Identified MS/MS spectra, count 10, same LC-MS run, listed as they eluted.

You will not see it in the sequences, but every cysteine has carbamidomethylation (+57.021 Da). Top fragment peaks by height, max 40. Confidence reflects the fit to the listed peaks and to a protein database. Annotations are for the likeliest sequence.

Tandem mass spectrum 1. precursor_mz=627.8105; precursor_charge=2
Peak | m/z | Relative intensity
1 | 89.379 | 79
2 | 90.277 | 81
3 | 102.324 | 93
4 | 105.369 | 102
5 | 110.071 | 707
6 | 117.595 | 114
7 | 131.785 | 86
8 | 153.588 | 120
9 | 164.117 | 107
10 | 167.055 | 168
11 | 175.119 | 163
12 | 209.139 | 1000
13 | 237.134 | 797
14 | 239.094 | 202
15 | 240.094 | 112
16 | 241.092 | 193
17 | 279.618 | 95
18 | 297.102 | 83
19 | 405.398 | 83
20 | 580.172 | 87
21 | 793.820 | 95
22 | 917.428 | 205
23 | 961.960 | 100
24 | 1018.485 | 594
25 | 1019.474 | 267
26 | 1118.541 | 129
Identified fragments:
175.119 y1
917.428 y9
1018.485 y10
237.134 b2
209.139 a2
110.071 imm(H)
Interpretation: HVTGSQGEAVNR (fairly high, 90%)

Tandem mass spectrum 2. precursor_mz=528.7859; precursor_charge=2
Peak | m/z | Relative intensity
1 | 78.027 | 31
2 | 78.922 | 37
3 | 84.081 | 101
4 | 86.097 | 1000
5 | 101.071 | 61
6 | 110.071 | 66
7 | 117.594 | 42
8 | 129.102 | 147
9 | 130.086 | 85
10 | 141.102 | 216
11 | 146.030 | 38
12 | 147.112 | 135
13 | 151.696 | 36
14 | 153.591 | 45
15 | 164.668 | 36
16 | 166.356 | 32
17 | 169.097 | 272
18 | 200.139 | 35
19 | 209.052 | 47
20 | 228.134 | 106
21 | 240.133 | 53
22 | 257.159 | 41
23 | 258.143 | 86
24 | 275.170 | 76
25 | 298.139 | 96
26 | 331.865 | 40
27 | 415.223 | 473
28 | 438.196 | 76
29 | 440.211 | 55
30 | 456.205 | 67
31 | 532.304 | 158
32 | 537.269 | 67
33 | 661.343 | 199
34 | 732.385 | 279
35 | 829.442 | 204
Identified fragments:
147.112 y1
275.170 y2
532.304 y5
661.343 y6
732.385 y7
829.442 y8
415.223 y8++
228.134 b3
129.102 y1-H2O
130.086 y1-NH3
257.159 y2-H2O
258.143 y2-NH3
200.139 a3
141.102 internal-PA-CO
169.097 internal-PA
298.139 internal-PAE
456.205 internal-PAEGT
84.081 imm(K-NH3)
86.097 imm(L/I)
101.071 imm(Q)
Interpretation: GGLPAEGTVQK (high, 99%)

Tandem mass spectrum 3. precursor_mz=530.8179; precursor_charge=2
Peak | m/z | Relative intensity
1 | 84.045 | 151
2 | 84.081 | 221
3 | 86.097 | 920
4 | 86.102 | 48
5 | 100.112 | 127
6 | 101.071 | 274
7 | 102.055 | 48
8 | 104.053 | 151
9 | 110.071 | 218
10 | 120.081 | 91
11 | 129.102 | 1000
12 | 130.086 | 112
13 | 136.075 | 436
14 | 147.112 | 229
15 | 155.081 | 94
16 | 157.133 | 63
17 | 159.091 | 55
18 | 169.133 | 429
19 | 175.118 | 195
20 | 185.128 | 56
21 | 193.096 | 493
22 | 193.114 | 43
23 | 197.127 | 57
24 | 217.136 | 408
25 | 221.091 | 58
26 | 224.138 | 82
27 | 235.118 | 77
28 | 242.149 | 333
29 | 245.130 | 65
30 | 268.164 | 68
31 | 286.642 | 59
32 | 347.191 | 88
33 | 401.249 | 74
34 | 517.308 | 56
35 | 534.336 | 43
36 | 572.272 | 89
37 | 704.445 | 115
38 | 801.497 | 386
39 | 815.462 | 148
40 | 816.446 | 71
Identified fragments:
175.118 y1
534.336 y4
704.445 y6
801.497 y7
401.249 y7++
517.308 y4-NH3
268.164 internal-PGI
84.081 imm(K-NH3)
86.097 imm(L/I)
104.053 imm(M)
120.081 imm(F)
Interpretation: MKPGIVFLR (high, 99%)

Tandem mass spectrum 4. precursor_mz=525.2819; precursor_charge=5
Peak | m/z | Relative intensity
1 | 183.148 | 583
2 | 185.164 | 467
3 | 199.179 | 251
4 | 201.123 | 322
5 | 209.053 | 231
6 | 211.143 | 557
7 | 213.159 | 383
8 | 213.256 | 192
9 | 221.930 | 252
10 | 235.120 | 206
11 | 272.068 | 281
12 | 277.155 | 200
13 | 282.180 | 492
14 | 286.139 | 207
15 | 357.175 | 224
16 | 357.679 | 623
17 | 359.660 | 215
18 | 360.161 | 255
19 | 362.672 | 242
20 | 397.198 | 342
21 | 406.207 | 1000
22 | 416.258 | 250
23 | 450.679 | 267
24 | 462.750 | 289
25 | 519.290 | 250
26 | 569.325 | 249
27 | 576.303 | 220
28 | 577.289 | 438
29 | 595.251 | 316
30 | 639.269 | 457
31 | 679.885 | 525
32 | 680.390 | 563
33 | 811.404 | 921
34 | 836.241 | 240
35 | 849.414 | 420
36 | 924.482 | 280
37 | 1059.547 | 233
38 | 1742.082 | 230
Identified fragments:
577.289 y5
357.679 y6++
811.404 y7
406.207 y7++
924.482 y8
462.750 y8++
519.290 y9++
639.269 b6
849.414 b8
1059.547 b10
359.660 b7-H2O++
201.123 a2
282.180 internal-PLA
286.139 internal-GDI
357.175 internal-AGDI
Interpretation: VEHDGTPLPLAAGDIVILPHGHAHR (fairly high, 90%)

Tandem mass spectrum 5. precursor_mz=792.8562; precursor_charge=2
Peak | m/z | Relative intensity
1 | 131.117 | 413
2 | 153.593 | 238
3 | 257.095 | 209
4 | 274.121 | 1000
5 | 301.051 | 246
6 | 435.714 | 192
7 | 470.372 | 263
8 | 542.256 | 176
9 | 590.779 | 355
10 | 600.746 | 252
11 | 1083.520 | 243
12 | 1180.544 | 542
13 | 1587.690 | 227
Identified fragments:
1083.520 y9
542.256 y9++
1180.544 y10
590.779 y10++
274.121 b2
Interpretation: ICMPPMETDLSYK (fairly high, 90%)

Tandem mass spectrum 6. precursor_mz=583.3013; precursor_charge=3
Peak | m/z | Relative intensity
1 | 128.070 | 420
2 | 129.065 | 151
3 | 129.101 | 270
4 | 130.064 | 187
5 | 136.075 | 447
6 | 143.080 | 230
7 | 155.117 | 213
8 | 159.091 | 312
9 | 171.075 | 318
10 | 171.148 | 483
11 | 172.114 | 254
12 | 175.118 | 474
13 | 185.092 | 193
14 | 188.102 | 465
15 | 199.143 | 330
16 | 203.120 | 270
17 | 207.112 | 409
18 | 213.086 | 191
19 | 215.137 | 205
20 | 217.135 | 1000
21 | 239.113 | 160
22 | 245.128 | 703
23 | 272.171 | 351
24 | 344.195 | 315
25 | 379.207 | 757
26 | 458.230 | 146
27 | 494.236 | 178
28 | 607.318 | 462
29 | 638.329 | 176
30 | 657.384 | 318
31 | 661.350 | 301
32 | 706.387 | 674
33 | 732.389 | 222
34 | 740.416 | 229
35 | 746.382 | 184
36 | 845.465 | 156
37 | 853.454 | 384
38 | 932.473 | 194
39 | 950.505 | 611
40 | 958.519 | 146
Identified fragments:
661.350 y6
732.389 y7
845.465 y8
638.329 y12++
245.128 b2
129.101 y1-H2O
217.135 a2
Interpretation: MIIDPDFALAGAEKEK (fairly high, 90%)

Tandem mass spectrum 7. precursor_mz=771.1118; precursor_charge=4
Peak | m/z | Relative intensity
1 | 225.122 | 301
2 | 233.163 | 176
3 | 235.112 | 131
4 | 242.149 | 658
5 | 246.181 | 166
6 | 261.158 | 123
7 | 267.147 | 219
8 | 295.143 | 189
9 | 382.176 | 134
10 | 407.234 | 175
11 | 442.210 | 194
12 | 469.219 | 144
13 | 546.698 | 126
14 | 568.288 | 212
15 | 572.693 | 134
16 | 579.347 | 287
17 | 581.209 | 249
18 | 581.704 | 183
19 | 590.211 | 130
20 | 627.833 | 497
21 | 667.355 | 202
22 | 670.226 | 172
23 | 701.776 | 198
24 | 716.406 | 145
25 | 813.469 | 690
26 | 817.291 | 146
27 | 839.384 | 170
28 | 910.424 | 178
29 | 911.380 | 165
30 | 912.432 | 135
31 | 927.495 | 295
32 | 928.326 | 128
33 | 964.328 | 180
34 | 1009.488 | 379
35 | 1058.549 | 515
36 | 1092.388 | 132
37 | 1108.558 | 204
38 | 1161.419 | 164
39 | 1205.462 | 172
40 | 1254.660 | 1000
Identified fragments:
246.181 y2
579.347 y5
716.406 y6
813.469 y7
407.234 y7++
927.495 y8
1058.549 y9
1254.660 y11
627.833 y11++
242.149 b2
1205.462 b9
225.122 b2-NH3
701.776 b11-H2O++
233.163 internal-FL-CO
261.158 internal-FL
267.147 internal-FF-CO
295.143 internal-FF
382.176 internal-SFF
442.210 internal-PVMN
469.219 internal-PHYA
568.288 internal-PHYAV
667.355 internal-PHYAVV
Interpretation: LQCDQHEFM(+15.99)QSFFLPVMNPHYAVVK (fairly high, 90%)

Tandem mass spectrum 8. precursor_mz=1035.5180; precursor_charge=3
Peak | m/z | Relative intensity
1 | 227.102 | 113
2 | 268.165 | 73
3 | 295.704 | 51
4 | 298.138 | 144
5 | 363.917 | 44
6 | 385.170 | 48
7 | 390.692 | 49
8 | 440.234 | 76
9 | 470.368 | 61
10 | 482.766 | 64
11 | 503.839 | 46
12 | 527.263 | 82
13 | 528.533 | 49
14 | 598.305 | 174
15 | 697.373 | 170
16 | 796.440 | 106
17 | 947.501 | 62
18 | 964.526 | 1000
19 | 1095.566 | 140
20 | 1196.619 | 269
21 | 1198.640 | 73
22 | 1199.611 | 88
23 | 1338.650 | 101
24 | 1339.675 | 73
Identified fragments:
440.234 y4
527.263 y5
598.305 y6
697.373 y7
796.440 y8
964.526 y10
482.766 y10++
1095.566 y11
1196.619 y12
1338.650 b11
947.501 y10-NH3
298.138 b3-NH3
227.102 internal-PE
268.165 internal-PAV
385.170 internal-PEAS
Interpretation: EKGFLLWSVDYPEASSVTMPAVVASGHAR (fairly high, 90%)

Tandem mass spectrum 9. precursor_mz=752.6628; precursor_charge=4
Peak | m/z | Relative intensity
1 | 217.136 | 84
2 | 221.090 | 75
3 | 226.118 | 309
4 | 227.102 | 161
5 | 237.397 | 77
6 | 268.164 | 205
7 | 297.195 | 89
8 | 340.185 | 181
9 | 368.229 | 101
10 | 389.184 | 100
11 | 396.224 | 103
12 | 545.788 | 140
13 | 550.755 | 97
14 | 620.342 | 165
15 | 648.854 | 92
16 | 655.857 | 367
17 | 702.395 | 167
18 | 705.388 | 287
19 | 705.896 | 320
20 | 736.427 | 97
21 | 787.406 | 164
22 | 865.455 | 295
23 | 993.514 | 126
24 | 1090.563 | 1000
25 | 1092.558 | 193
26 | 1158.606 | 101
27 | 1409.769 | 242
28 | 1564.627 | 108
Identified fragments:
702.395 y5
865.455 y6
993.514 y7
1090.563 y8
545.788 y8++
787.406 b7
620.342 b11++
655.857 b12++
1409.769 b13
705.388 b13++
226.118 internal-PQ
227.102 internal-PE
268.164 internal-AVP
340.185 internal-PEI
389.184 internal-PQY
396.224 internal-GLPQ
705.896 b13++ isotope
Interpretation: ATHSYKVPEIIAVPVAAGLPQYLEWVR (fairly high, 90%)

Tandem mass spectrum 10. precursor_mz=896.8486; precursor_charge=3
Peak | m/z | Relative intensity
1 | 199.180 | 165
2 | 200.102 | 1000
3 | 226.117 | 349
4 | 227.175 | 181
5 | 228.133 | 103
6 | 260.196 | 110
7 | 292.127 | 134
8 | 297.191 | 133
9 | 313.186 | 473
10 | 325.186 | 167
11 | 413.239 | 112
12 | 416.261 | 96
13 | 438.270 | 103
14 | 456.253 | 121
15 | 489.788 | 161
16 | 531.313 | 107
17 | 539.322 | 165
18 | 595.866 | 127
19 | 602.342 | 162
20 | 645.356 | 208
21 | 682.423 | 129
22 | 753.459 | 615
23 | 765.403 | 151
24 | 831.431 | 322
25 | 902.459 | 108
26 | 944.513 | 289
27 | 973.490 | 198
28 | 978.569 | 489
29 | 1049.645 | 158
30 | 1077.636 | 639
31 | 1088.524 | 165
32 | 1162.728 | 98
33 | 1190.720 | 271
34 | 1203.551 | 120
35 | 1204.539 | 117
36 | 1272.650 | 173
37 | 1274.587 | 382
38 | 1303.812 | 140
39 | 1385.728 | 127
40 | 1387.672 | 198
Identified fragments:
260.196 y2
531.313 y5
645.356 y6
831.431 y7
944.513 y8
1272.650 y11
1385.728 y12
456.253 b4
682.423 b6
753.459 b7
978.569 b10
489.788 b10++
1077.636 b11
539.322 b11++
1190.720 b12
595.866 b12++
1303.812 b13
1049.645 a11
1162.728 a12
199.180 internal-LL-CO
226.117 internal-PAG
227.175 internal-LL
228.133 internal-AGV
325.186 internal-PAGV
413.239 internal-ALDL
438.270 internal-PAGVI
Interpretation: RALDLLAPAGVILIDNVLWNGDVLK (high, 99%)

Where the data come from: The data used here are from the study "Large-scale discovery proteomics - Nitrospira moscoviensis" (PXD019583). The biological source of the sample is Nitrospira moscoviensis. Experimental condition: run type: fraction series; strain: M-1; genome: NZ_CP011801.1; material: cells; medium: NOB mineral salts medium with nitrite; setting: membrane bioreactor, steady state; extract: soluble protein fraction, high pH reversed-phase fractionated; fraction: high pH fraction 8. Proteins were proteolysed with trypsin. The measurements were made on Q Exactive.